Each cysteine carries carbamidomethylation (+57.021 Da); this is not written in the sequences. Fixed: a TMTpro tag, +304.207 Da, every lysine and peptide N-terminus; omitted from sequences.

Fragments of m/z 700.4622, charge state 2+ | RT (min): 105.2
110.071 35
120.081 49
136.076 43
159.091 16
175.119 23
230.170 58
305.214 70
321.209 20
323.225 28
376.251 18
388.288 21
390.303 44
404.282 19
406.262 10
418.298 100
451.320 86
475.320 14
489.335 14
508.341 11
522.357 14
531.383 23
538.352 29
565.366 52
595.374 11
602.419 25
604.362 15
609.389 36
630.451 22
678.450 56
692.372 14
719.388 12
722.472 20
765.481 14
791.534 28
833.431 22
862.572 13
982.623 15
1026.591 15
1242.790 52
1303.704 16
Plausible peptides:
- LFIIASK, favoured
- IFLIASK, outside chance
Leucine and isoleucine cannot be told apart here.
Neutral mass: 1398.910 Da
Assignments (best match): Imm-F at 120.081; intact tag at 305.214; a1 at 390.303; b1 at 418.298; y1 at 451.320; y2 at 538.352; b2 at 565.366; y3 at 609.389; b3 at 678.450; y4 at 722.472; b4 at 791.534; b5 at 862.572; y6 at 982.623

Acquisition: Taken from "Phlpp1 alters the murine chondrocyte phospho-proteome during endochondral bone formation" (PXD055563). This one is from Mus musculus. Sample conditions: material: chondrocytes; extract: total protein (unenriched); fraction: 08. Proteolytic enzyme: trypsin. Data were collected on Orbitrap Fusion Lumos.